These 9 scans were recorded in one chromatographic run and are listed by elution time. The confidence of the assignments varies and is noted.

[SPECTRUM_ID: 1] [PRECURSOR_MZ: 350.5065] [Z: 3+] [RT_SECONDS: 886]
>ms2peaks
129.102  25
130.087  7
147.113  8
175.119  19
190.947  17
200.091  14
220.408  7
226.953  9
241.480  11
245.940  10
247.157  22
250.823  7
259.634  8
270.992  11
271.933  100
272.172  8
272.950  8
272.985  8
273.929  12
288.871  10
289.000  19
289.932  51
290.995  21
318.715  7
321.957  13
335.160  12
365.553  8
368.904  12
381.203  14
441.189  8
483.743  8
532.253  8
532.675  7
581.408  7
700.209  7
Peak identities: 175.119: y1 +R; 272.172: y2 +P; 532.253: y4 +EM; 335.160: y5 2+ +H; 381.203: b3 +SRH; 259.634: b4 2+ +H
Possible peptides:
* SRHHEMPR (90%)
Explained intensity: 13%
Backbone bonds with an ion: 4 of 7
Order not fixed by the main ion series: S1-H3, E5-M6

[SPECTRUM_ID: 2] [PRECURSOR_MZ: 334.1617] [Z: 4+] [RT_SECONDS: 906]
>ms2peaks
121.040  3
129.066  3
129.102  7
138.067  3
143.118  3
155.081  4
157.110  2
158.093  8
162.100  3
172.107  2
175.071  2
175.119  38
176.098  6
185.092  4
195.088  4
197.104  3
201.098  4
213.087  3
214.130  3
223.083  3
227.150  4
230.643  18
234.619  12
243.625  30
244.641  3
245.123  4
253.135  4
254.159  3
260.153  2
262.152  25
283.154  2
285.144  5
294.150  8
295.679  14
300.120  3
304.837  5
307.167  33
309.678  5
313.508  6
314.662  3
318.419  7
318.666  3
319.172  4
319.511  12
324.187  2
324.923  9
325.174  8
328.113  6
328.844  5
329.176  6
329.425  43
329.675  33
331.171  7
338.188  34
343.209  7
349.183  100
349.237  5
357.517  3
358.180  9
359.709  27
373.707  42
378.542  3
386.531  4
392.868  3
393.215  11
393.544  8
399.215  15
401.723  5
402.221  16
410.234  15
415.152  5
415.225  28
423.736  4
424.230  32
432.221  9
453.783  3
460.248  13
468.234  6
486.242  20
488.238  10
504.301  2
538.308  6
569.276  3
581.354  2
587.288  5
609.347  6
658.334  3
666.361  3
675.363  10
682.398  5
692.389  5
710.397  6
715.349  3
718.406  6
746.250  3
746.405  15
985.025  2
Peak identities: 175.119: y1 +R; 432.221: y4 +GAE; 569.276: y5 +H; 285.144: y5 2+; 460.248: y8 2+ +PRP; 307.167: y8 3+; 185.092: b2 +SP; 300.120: b3 +D; 157.110: y1-H2O; 158.093: y1-NH3
Possible peptides:
* SPDDPRPHGAER (90%)
Explained intensity: 12%
Backbone bonds with an ion: 6 of 11
Order not fixed by the main ion series: S1-P2, P5-P7, G9-E11

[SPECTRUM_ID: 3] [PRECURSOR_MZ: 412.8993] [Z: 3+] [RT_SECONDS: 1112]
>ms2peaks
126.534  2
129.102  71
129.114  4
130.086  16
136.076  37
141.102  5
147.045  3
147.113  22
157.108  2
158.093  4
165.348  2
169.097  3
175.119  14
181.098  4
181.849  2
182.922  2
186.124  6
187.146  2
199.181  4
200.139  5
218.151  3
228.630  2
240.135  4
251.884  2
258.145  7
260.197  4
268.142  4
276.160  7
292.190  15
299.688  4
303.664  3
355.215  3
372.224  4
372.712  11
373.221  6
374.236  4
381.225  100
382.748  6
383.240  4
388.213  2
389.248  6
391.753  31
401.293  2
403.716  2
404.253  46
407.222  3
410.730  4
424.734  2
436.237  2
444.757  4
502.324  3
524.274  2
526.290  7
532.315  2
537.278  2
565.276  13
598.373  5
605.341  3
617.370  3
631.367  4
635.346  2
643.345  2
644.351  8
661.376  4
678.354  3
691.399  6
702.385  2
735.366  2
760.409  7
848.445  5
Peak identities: 147.113: y1 +K; 276.160: y2 +E; 502.324: y4 +LI; 631.367: y5 +E; 760.409: y6 +E; 444.757: y7 2+ +K; 526.290: y8 2+ +Y; 186.124: b2 +GK; 303.664: b5 2+ +YKE; 735.366: b6 +E; 848.445: b7 +L; 424.734: b7 2+; 129.102: y1-H2O; 130.086: y1-NH3; 258.145: y2-H2O; 436.237: y7-NH3 2+; 169.097: b2-NH3; 537.278: b9-NH3 2+; 407.222: precursor-NH3 3+; 136.076: imm Y
Possible peptides:
* GKYKEELIEK (99%)
Explained intensity: 36%
Backbone bonds with an ion: 8 of 9
Order not fixed by the main ion series: G1-K2

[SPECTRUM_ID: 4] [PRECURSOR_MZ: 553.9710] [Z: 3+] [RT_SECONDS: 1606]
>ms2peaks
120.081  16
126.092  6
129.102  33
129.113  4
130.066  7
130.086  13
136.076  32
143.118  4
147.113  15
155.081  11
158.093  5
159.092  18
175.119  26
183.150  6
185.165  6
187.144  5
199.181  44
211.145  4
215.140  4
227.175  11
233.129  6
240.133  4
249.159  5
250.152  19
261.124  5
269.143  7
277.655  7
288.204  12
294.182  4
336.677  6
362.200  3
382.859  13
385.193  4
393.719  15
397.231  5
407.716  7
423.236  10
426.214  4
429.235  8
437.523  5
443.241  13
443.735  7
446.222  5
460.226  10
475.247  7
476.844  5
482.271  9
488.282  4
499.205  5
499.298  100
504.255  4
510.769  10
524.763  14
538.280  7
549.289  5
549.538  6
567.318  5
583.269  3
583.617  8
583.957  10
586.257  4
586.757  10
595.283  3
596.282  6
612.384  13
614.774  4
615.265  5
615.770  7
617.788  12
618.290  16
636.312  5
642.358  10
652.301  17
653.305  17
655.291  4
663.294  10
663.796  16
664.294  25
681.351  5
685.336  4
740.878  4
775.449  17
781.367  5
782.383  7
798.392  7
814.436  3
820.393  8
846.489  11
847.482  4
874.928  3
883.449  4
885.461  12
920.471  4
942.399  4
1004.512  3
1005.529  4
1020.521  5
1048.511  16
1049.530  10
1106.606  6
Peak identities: 175.119: y1 +R; 499.298: y4 +PLN; 250.152: y4 2+; 612.384: y5 +I; 775.449: y6 +Y; 846.489: y7 +A; 1106.606: y9 +PY; 277.655: b5 2+; 814.436: b7 +PY; 407.716: b7 2+; 885.461: b8 +A; 443.241: b8 2+; 1048.511: b9 +Y; 524.763: b9 2+; 158.093: y1-NH3; 482.271: y4-NH3; 269.143: b5-NH3 2+; 426.214: int GRPD; 129.113: imm R; 136.076: imm Y
Possible peptides:
* KGRPDPYAYIPLNR (90%)
Explained intensity: 33%
Backbone bonds with an ion: 6 of 13
Order not fixed by the main ion series: K1-D5, P6-Y7, P11-N13

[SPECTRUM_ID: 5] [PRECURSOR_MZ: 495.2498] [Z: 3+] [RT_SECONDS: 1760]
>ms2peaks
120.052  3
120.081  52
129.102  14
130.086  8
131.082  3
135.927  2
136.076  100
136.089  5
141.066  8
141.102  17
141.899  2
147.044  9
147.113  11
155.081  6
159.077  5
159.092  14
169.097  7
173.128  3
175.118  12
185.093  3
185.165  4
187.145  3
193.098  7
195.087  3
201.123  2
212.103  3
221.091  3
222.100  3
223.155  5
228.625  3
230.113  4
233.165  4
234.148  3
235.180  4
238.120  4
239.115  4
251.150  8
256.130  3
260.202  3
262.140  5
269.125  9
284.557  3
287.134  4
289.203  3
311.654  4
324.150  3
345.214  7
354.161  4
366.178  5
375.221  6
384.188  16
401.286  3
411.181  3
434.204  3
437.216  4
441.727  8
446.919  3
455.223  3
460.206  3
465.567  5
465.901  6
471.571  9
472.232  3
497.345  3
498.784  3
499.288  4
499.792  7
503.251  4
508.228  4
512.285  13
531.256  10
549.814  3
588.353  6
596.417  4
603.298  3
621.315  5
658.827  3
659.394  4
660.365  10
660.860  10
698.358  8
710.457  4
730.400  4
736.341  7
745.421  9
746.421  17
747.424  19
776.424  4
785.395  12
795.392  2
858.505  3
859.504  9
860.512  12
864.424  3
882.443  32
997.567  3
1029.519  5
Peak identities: 147.113: y1 +K; 262.140: y2 +D; 375.221: y3 +L; 512.285: y4 +H; 698.358: y5 +W; 785.395: y6 +S; 882.443: y7 +P; 441.727: y7 2+; 1029.519: y8 +F; 471.571: y12 3+; 169.097: b2 +AP; 455.223: b5 +GTQ; 129.102: y1-H2O; 130.086: y1-NH3; 384.188: y6-H2O 2+; 864.424: y7-H2O; 437.216: b5-H2O; 603.298: b11-NH3 2+; 141.102: a2; 238.120: int PGT-H2O; 256.130: int PGT; 269.125: int GTQ-H2O; 287.134: int GTQ; 366.178: int HLD; 434.204: int GTQF; 508.228: int PSWH; 531.256: int PGTQF; 621.315: int PSWHL; 736.341: int PSWHLD; 120.081: imm F; 159.092: imm W
Possible peptides:
* APGTQFPSWHLDK (99%)
Explained intensity: 42%
Backbone bonds with an ion: 10 of 12
Order not fixed by the main ion series: G3-Q5

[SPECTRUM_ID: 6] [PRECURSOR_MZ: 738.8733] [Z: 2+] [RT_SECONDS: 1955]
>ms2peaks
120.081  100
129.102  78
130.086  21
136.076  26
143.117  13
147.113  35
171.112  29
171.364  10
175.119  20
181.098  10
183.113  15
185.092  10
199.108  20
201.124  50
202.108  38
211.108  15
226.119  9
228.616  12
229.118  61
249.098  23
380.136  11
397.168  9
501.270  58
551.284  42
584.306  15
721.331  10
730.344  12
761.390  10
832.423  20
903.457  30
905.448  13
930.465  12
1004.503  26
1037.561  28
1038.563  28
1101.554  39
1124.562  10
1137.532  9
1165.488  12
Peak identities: 147.113: y1 +K; 501.270: y5; 761.390: y7 +LM[Oxidation]; 832.423: y8 +A; 903.457: y9 +A; 1004.503: y10 +T; 1101.554: y11 +P; 551.284: y11 2+; 229.118: b2 +EV; 129.102: y1-H2O; 130.086: y1-NH3; 584.306: y6-CH4SO; 1037.561: y11-CH4SO; 211.108: b2-H2O; 201.124: a2; 171.112: int PT-CO; 181.098: int PT-H2O; 199.108: int PT; 226.119: int PGA; 120.081: imm F; 1038.563: y11-CH4SO isotope
Possible peptides:
* EVFPTAALM[Oxidation]PGAEK (99%)
Explained intensity: 73%
Backbone bonds with an ion: 8 of 13
Order not fixed by the main ion series: E1-V2, L8-M9, P10-E13

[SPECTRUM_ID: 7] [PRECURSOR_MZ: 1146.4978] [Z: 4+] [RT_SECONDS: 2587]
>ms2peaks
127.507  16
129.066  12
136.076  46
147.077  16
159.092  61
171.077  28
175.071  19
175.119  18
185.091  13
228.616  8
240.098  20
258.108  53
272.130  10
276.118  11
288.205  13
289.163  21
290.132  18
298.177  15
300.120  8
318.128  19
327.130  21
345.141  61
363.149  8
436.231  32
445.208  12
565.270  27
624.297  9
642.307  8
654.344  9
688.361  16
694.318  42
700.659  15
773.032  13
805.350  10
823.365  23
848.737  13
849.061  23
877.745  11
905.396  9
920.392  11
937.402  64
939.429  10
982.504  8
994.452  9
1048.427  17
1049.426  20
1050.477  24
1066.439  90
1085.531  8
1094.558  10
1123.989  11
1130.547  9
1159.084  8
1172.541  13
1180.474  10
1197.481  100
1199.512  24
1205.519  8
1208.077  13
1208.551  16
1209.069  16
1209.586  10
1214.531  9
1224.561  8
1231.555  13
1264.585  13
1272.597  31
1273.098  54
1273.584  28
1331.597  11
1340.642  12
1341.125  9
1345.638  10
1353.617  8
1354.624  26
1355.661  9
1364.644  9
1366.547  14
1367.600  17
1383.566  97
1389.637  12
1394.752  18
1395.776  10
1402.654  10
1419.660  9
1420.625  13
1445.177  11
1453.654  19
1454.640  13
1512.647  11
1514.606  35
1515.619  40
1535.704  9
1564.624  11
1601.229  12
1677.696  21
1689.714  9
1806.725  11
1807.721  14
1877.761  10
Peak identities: 175.119: y1 +R; 289.163: y2 +N; 436.231: y3 +F; 565.270: y4 +E; 694.318: y5 +E; 823.365: y6 +E; 937.402: y7 +N; 1066.439: y8 +E; 1197.481: y9 +M; 1383.566: y10 +W; 1514.606: y11 +M; 1677.696: y12 +Y; 1806.725: y13 +E; 1877.761: y14 +A; 1366.547: y21 2+; 175.071: b2 +SS; 276.118: b3 +T; 363.149: b4 +S; 1231.555: b23 2+; 1353.617: b25 2+ +PF; 1453.654: b27 2+ +AE; 272.130: y2-NH3; 805.350: y6-H2O; 920.392: y7-NH3; 1048.427: y8-H2O; 1049.426: y8-NH3; 1180.474: y9-NH3; 258.108: b3-H2O; 345.141: b4-H2O; 642.307: b7-H2O; 147.077: a2; 185.091: int SP; 290.132: int MW-CO; 298.177: int PSI; 318.128: int MW; 327.130: int DNP; 445.208: int PFAE; 654.344: int PSIINE; 136.076: imm Y; 159.092: imm W; 1515.619: y11 isotope; 1807.721: y13 isotope
Possible peptides:
* SSTSPSIINEDVIINGHSHEDDNPFAEYMWMENEEEFNR (99%)
Explained intensity: 59%
Backbone bonds with an ion: 19 of 38
Order not fixed by the main ion series: P5-S18, H19-N23, P24-F25

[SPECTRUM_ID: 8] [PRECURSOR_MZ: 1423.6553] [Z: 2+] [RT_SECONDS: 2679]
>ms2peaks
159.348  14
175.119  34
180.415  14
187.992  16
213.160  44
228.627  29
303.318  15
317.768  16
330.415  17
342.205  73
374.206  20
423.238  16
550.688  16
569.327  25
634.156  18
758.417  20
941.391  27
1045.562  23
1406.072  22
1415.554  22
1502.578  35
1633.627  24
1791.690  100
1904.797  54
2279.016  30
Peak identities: 175.119: y1 +R; 941.391: y6; 1415.554: y11; 1502.578: y12 +S; 1633.627: y13 +M; 1791.690: y15 +GT; 1904.797: y16 +L; 213.160: b2 +VI; 342.205: b3 +E; 569.327: b5 +IN; 374.206: int PYL
Possible peptides:
* VIEINPYLLGTMSGC[Carbamidomethyl]AADC[Carbamidomethyl]QYWER (90%)
Explained intensity: 63%
Backbone bonds with an ion: 10 of 23
Order not fixed by the main ion series: V1-I2, I4-N5, P6-L8, G10-T11, G14-D18, C19-E23

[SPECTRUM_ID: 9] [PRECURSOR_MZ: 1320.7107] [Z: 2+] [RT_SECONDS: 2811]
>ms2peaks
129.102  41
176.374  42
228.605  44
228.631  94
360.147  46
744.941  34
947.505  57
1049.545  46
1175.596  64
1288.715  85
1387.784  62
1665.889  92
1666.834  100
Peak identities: 947.505: y8; 1175.596: y10 +LD; 1288.715: y11 +L; 1387.784: y12 +V; 129.102: y1-H2O
Possible peptides:
* QALQELTQNQVVLLDTLEQEISK (60%)

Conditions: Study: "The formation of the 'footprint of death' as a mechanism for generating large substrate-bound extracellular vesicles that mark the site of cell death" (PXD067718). The biological source of the sample is Homo sapiens. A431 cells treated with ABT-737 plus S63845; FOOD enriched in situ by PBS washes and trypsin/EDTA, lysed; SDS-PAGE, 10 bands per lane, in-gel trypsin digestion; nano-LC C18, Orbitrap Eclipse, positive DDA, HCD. Experimental condition: strain: A431; treatment: BH3-mimetic cocktail (ABT-737 plus S63845); dose: 2.5 µM ABT-737, 0.5 µM S63845. Protease for the digest: trypsin. Acquisition: HCD on Orbitrap Eclipse.